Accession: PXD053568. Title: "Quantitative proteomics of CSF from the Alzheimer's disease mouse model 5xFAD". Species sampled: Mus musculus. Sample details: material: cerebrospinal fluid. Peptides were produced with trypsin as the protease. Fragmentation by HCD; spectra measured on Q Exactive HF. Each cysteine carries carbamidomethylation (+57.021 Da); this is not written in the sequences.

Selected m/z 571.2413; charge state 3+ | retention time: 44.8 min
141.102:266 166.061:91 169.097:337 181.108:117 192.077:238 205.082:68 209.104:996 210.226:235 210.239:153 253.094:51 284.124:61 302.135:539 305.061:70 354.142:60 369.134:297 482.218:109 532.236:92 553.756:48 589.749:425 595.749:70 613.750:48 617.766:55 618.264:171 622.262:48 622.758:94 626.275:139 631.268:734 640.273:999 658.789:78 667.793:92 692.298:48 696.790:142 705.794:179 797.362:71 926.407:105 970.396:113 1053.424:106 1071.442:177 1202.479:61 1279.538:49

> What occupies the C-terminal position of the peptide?
Aspartate (D)

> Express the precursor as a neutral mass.
Result 1710.702 Da; calc: (m/z − 1.00728) × 3.

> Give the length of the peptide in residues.
Its length is 15 residues.

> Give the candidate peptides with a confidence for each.
* AHCLSEVEHDTMPAD (confidence 99%)

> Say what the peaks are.
205.082: y2; 302.135: y3; 209.104: b2; 369.134: b3; 482.218: b4; 797.362: b7; 926.407: b8; 532.236: b9 2+; 589.749: b10 2+; 1279.538: b11; 640.273: b11 2+; 705.794: b12 2+; 284.124: y3-H2O; 631.268: b11-H2O 2+; 696.790: b12-H2O 2+; 181.108: a2; 141.102: internal PA-CO; 169.097: internal PA; 253.094: internal HD; 354.142: internal HDT